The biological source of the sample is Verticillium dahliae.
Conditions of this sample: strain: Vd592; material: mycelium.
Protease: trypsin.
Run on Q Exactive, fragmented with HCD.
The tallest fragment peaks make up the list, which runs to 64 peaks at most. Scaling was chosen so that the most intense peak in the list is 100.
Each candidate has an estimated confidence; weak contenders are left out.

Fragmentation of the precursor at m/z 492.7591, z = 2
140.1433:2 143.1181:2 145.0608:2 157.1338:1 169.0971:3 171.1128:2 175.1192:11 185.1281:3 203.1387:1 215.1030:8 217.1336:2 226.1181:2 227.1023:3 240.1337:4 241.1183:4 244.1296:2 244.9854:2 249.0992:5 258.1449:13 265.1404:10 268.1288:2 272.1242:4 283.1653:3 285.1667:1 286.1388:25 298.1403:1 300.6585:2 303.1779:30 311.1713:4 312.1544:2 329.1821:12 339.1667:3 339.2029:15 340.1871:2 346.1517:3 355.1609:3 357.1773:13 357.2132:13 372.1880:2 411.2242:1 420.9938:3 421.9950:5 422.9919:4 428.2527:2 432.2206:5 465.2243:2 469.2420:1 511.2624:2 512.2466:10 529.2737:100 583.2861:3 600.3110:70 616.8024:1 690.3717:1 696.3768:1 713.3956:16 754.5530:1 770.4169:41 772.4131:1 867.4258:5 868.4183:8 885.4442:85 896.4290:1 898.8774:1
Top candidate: VN(deam)GLAPEQR (0.99)
Formula: C41H69N13O15
Calculated mass: 983.5036 Da
Error: +0.0 ppm
Explained intensity: 82%
Bonds covered: 8 of 8
From protein: Beta-chimaerin (BJF96_g8733, A0A2J8CY98)
Taxon: Verticillium dahliae
Order taken from the database: none
Ions assigned: y4 at 529.2737, y8 at 885.4442, y5 at 600.3110, y7 at 770.4169, y2 at 303.1779, int. N(deam)GL at 286.1388, y6 at 713.3956, int. GLAP at 339.2029, int. N(deam)GLA at 357.1773, y1 at 175.1192, y4^2 at 265.1404, y4-NH3 at 512.2466, b2 at 215.1030, y8-NH3 at 868.4183, y8-H2O at 867.4258, y3 at 432.2206, b3 at 272.1242, int. PE at 227.1023, int. LA at 185.1281, y5-NH3 at 583.2861, int. AP at 169.0971, int. PEQ at 355.1609, int. GL at 171.1128, y5^2 at 300.6585, y4-H2O at 511.2624, int. GL-CO at 143.1181, a3 at 244.1296, int. APE at 298.1403, int. LAPE at 411.2242, int. LA-CO at 157.1338, y2-H2O at 285.1667